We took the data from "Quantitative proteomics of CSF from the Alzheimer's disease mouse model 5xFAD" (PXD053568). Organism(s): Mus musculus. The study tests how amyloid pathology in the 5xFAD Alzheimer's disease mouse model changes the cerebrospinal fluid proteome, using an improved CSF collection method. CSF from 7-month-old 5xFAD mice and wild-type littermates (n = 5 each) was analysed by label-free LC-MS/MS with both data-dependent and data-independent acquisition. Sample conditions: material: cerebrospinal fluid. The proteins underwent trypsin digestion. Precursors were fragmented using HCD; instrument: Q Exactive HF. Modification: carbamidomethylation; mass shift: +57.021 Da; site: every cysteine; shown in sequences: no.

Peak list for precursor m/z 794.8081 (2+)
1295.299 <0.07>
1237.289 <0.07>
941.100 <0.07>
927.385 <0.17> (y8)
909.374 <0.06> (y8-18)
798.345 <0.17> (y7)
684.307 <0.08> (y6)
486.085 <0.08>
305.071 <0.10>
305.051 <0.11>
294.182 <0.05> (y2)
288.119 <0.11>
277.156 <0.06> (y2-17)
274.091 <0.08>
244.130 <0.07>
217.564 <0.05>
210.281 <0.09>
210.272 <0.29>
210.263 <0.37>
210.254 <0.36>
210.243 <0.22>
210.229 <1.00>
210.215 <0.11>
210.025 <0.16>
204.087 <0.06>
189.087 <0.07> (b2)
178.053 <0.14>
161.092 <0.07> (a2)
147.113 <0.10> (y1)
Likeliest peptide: TSDDNEENGSDMFK [90%]
Modifications: none
Share of listed intensity explained: 19%
Cleavages seen: 6 of 13
Order not shown by the fragments: T1-S2, D3-E6, G9-M12